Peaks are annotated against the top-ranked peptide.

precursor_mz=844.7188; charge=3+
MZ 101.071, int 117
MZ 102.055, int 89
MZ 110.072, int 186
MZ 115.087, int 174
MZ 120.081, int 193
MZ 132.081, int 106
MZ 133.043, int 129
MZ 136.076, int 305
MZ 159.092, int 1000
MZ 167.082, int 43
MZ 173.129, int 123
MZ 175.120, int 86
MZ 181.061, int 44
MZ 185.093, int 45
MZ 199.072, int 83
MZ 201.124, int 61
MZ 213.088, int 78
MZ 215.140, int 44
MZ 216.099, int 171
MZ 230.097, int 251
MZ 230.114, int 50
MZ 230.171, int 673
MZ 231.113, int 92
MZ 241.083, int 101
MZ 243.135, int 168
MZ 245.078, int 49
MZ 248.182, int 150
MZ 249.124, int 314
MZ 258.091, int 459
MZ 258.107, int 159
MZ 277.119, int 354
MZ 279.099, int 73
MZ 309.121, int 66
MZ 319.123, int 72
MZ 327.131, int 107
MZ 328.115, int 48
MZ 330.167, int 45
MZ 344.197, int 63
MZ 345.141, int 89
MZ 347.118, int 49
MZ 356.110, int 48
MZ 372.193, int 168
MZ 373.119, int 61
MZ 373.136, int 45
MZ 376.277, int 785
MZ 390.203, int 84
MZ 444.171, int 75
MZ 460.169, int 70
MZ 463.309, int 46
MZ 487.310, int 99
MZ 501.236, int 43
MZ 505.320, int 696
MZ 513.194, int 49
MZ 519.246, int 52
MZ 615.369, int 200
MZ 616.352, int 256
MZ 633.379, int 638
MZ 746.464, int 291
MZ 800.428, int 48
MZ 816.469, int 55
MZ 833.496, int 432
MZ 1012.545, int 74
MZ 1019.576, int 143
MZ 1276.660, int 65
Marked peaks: y1 +K[+229.1629] (376.28) | y2 +E (505.32) | y3 +Q (633.38) | y4 +L (746.46) | y5 +S (833.50) | y6 +W (1019.58) | y8 +PC[+57.0215] (1276.66) | b2 +EF (277.12) | b3 +L (390.20) | b4 +E (519.25) | y2-H2O (487.31) | y3-H2O (615.37) | y3-NH3 (616.35) | y5-NH3 (816.47) | b3-H2O (372.19) | b4-H2O (501.24) | a1 (102.06) | a2 (249.12) | SL-CO internal (173.13) | DP-CO internal (185.09) | SL internal (201.12) | DP internal (213.09) | LE-CO internal (215.14) | SQ internal (216.10) | PC[+57.0215]-CO internal (230.10) | QE-CO internal (230.11) | LE internal (243.14) | ED internal (245.08) | PC[+57.0215] internal (258.09) | QE internal (258.11) | DY internal (279.10) | C[+57.0215]W-CO internal (319.12) | ESQ-H2O internal (327.13) | LES internal (330.17) | ESQ internal (345.14) | C[+57.0215]W internal (347.12) | DPC[+57.0215] internal (373.12) | QED internal (373.14) | PC[+57.0215]W internal (444.17) | SQED internal (460.17) | imm. Q (101.07) | imm. F (120.08) | imm. C(cam) (133.04) | imm. Y (136.08) | imm. W (159.09) | cleaved tag (230.17)
Putative peptide: EFLESQEDYDPC[+57.0215]WSLQEK[+229.1629] (confidence 0.99)
PTMs: carbamidomethylation on C12 and a TMT 6/10/11-plex tag on K18
Monoisotopic mass: 2531.1365 Da
Intensity explained: 86%
Backbone bonds with an ion: 10 of 17
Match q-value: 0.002
Source protein: ADP-ribosylation factor GTPase-activating protein 1 (ARFGAP1, Q8N6T3)
Protein positions: 85-102
Organism: Homo sapiens
Neutral mass: 2531.135 Da
Residues whose order the peaks leave open: E1-F2, S5-D10, P11-C12

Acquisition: Species of origin: Homo sapiens. Experimental condition: strain: iPSC line with NKX2-1 GFP and SFTPC tdTomato reporters; material: iPSC-derived alveolar epithelial type 2 cells; genotype: doxycycline-inducible KRAS G12D in AAVS1; extract: whole proteome; tmt mix: doxycycline vs vehicle. Cleavage enzyme: trypsin. MS used: Q Exactive HF-X. Processing: isotope clusters collapsed and converted to charge 1; other peaks left as measured.